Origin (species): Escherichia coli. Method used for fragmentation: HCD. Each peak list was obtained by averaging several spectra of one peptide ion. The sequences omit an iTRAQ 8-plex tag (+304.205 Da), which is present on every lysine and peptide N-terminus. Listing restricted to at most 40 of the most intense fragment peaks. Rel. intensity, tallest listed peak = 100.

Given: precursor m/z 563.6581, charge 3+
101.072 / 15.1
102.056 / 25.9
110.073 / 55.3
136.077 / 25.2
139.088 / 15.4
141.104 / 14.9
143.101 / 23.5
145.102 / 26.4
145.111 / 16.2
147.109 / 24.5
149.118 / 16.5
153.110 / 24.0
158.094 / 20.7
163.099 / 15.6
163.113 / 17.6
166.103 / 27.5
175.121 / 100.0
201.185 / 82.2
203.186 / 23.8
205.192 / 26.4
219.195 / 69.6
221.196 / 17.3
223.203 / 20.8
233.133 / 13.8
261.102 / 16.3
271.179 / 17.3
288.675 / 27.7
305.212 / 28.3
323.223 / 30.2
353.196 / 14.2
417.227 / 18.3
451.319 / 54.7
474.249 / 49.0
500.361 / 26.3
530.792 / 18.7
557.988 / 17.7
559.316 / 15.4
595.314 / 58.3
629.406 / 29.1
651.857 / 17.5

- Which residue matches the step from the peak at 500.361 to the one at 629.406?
  The residue matching the gap of 129.045 is glutamate (E), residue mass 129.043.

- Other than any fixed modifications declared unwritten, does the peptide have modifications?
  No modifications to list.

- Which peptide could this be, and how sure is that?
  1) RDEQNLELVLR (confidence 99%)

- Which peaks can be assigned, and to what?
  imm(Q): 101.072
imm(E): 102.056
y1-NH3: 158.094
y1: 175.121
y2-NH3: 271.179
b2^2+: 288.675
intact tag: 305.212
b3^2+: 353.196
b4^2+: 417.227
b5^2+: 474.249
y4: 500.361
b6^2+: 530.792
p-NH3^3+: 557.988
b2-NH3: 559.316
b7^2+: 595.314
y5: 629.406
b8^2+: 651.857

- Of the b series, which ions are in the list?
  b2, b3, b4, b5, b6, b7 and b8.

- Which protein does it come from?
  Nucleoid-associated protein YejK (yejK, P33920), residues 16 to 26.

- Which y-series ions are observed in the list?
  y1, y4 and y5.